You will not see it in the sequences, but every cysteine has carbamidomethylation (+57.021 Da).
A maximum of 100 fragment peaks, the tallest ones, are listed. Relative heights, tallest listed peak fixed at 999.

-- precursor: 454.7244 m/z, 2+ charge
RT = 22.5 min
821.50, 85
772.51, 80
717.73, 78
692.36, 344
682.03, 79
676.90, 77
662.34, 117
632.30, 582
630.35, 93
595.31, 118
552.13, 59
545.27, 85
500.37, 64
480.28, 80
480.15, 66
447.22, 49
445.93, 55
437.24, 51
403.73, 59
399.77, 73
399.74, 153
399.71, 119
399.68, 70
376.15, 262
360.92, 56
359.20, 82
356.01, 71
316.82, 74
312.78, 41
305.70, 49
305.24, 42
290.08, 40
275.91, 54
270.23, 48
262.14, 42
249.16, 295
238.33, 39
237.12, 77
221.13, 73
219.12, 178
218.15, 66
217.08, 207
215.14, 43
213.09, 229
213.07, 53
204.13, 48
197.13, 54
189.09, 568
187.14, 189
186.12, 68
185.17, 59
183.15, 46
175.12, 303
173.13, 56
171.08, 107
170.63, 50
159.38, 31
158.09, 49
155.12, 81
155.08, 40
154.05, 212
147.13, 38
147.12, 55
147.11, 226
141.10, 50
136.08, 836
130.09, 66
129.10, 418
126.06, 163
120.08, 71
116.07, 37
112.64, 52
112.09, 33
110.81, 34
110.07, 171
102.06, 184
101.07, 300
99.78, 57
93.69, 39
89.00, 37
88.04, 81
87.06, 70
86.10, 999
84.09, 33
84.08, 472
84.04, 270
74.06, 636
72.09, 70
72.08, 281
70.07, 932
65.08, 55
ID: SEPDYVAK (highly likely, 90%)
Precursor mass error: +6.1 ppm
Explained intensity: 40%
Backbone bonds with an ion: 5 of 7
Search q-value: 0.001
Organism: Schistosoma mansoni
Residues whose order the peaks leave open: S1-E2, Y5-V6
Fragment annotation: 147.11 = y1 | 218.15 = y2 | 480.28 = y4 | 595.31 = y5 | 692.36 = y6 | 217.08 = b2 | 129.10 = y1-H2O | 130.09 = y1-NH3 | 189.09 = a2 | 376.15 = PDY internal | 70.07 = imm. P | 72.08 = imm. V | 84.04 = imm. E-H2O | 84.08 = imm. K-NH3 | 88.04 = imm. D | 102.06 = imm. E | 136.08 = imm. Y

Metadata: The sample analysed here came from Schistosoma mansoni. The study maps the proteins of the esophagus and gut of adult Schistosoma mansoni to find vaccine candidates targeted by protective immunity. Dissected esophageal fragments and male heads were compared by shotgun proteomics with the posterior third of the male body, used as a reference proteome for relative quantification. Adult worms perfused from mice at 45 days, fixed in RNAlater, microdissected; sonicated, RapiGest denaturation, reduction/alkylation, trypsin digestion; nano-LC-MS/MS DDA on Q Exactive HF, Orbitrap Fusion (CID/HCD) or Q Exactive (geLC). Sample conditions: material: esophageal fragment; time: adult, 45 days after mouse infection. The protein sample was treated with trypsin for digestion.